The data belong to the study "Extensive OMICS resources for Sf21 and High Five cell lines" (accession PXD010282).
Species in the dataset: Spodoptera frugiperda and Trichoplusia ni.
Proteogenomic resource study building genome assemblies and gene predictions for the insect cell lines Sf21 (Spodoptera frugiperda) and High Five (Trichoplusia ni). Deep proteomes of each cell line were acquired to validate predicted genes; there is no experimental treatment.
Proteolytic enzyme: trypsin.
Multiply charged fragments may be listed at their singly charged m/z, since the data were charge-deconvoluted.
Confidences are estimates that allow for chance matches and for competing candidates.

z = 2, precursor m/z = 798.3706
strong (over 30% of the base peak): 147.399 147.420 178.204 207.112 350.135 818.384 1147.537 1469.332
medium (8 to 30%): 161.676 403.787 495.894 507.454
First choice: SFDVSEIQHADGYK (60%)
Measured neutral mass: 1594.727 Da
Peak labels:
a2+ 207.11
b3+ 350.14
y7+ 818.38
y10+ 1147.54